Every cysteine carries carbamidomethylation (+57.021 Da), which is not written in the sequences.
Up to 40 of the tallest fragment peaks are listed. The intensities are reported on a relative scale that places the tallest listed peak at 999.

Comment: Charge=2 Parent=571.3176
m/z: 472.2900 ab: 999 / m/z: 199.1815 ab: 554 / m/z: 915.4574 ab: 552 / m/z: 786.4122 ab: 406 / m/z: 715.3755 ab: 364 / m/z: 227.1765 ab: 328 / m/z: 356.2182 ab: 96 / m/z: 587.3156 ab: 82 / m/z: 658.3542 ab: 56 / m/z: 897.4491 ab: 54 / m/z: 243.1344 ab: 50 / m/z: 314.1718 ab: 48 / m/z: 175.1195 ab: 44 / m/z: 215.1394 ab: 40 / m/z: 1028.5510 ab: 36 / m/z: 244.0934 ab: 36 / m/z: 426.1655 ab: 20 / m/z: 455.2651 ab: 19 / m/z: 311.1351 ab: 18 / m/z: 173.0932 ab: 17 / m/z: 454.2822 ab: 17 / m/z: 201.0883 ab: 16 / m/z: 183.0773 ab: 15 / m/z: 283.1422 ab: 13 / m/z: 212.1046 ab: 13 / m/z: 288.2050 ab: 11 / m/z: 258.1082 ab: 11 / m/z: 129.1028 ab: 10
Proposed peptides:
- LLEAGADPSLR 99%
Chemical formula: C49H84N14O17
Precursor mass error: +5.9 ppm
Explained intensity: 97%
Bond coverage: 8 of 10
Organism: Homo sapiens
Observed mass: 1140.621 Da
Order taken from the database: P8-S9
Assignments:
m/z: 472.2900 ab: 999 annotation: y4 / m/z: 199.1815 ab: 554 annotation: a2 / m/z: 915.4574 ab: 552 annotation: y9 / m/z: 786.4122 ab: 406 annotation: y8 / m/z: 715.3755 ab: 364 annotation: y7 / m/z: 227.1765 ab: 328 annotation: b2 / m/z: 356.2182 ab: 96 annotation: b3 / m/z: 587.3156 ab: 82 annotation: y5 / m/z: 658.3542 ab: 56 annotation: y6 / m/z: 897.4491 ab: 54 annotation: y9-H2O / m/z: 243.1344 ab: 50 annotation: internal LE / m/z: 314.1718 ab: 48 annotation: internal LEA / m/z: 175.1195 ab: 44 annotation: y1 / m/z: 215.1394 ab: 40 annotation: internal LE-CO / m/z: 1028.5510 ab: 36 annotation: none / m/z: 244.0934 ab: 36 annotation: internal GAD / m/z: 426.1655 ab: 20 annotation: none / m/z: 455.2651 ab: 19 annotation: y4-NH3 / m/z: 311.1351 ab: 18 annotation: none / m/z: 173.0932 ab: 17 annotation: internal EA-CO / m/z: 454.2822 ab: 17 annotation: y4-H2O / m/z: 201.0883 ab: 16 annotation: internal EA / m/z: 183.0773 ab: 15 annotation: internal EA-H2O / m/z: 283.1422 ab: 13 annotation: none / m/z: 212.1046 ab: 13 annotation: none / m/z: 288.2050 ab: 11 annotation: y2 / m/z: 258.1082 ab: 11 annotation: internal EAG / m/z: 129.1028 ab: 10 annotation: none

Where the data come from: The sample under study is from Homo sapiens. For these spectra the fragmentation method was HCD.